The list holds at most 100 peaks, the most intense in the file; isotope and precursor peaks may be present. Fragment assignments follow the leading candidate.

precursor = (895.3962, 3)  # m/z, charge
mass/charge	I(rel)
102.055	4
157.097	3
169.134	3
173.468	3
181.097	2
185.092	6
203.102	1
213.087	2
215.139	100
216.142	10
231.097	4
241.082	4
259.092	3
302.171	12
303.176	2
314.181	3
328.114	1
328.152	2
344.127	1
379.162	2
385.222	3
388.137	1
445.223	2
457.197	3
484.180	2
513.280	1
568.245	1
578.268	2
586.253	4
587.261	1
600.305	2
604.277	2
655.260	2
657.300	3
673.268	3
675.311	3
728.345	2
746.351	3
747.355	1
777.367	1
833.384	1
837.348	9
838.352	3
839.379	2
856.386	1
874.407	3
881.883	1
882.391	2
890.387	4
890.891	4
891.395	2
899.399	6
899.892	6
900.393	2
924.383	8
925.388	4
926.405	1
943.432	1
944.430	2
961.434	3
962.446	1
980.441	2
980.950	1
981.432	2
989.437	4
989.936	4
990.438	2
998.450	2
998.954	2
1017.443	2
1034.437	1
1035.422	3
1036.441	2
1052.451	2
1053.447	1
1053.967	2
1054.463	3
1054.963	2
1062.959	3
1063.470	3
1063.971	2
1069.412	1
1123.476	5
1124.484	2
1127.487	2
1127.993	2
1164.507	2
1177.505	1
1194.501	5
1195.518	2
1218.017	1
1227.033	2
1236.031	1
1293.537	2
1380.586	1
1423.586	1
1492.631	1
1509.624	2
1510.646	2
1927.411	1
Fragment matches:
y_2 215.139
y_3 302.171
y_2 isotope 216.142
internal SP 185.092
b_16 2+ 899.399
b_16-H2O 2+ 890.387
b_16-H2O 2+ isotope 890.891
internal EE-H2O 241.082
b_18-H2O 2+ isotope 989.936
a_1 102.055
b_18-H2O 2+ 989.437
b_2 231.097
b_19 2+ 1062.959
b_19-NH3 2+ 1054.463
internal EE 259.092
b_7 874.407
b_5 675.311
internal PTEEES 673.268
b_6 746.351
b_19 2+ isotope 1063.470
internal SP-CO 157.097
internal K[GG]A 314.181
b_5-H2O 657.300
b_8 961.434
b_2-H2O 213.087
b_18 2+ 998.450
b_18 2+ isotope 998.954
b_20 2+ isotope 1127.993
b_4 604.277
b_19-H2O 2+ 1053.967
internal PQQHS 578.268
b_20 2+ 1127.487
b_19 2+ 2nd isotope 1063.971
b_16-H2O 2+ 2nd isotope 891.395
y_3 isotope 303.176
b_8-H2O isotope 944.430
b_18-H2O 2+ 2nd isotope 990.438
b_6-H2O 728.345
internal MK[GG]A 445.223
b_19-NH3 2+ isotope 1054.963
internal PTE 328.152
b_3-H2O 344.127
b_8-H2O 943.432
b_7-H2O 856.386
b_8 isotope 962.446
internal EEE 388.137
internal K[GG]AAQ 513.280
b_6 isotope 747.355
a_2 203.102
Peptide call: ETMK[GG]AAQSPQQHSSGDPTEEESPV (prob. 99%)
PTMs: a diglycine remnant of ubiquitin on K4
Theoretical neutral mass: 2683.1668 Da
Cleavages seen: 12 of 23
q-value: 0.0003
Taxon: Mus musculus
Order not fixed by the main ion series: E1-T2, M3-K4, P9-D16, P17-T18, P23-V24

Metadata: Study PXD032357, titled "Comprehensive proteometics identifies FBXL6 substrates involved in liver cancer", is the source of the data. organism=Mus musculus. Recorded for this sample: material: liver tissue; health: tumour-adjacent tissue. The protein sample was treated with trypsin for digestion. Which instrument and fragmentation? Orbitrap Fusion and HCD.